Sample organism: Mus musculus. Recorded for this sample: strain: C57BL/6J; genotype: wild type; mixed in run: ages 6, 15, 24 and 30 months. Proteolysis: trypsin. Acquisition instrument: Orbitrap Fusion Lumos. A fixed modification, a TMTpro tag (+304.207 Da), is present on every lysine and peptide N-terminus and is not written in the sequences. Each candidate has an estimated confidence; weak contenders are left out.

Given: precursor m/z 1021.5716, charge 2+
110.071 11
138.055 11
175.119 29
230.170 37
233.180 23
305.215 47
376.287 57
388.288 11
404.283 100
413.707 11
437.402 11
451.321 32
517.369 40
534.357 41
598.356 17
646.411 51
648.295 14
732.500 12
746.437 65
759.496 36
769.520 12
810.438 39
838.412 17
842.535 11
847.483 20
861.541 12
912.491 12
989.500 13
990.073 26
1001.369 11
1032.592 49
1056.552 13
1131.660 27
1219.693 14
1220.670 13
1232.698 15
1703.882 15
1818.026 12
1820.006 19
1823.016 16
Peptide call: VIELTGDVTPDM[Oxidation]K - 99%
Elemental formula: C77[13C]14H154N16[15N]4O29S
Theoretical neutral mass: 2041.1262 Da
Explained intensity: 63%
Backbone bonds with an ion: 9 of 12
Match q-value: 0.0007
Organism: Mus musculus
Observed mass: 2041.129 Da
Interpreted peaks: 305.215 (tag ion), 376.287 (a1), 404.283 (b1), 451.321 (y1), 517.369 (b2), 534.357 (y2-CH4SO), 598.356 (y2), 646.411 (b3), 746.437 (y4-CH4SO), 759.496 (b4), 810.438 (y4), 842.535 (b5-H2O), 847.483 (y5-CH4SO), 1032.592 (b7), 1131.660 (b8), 1232.698 (b9)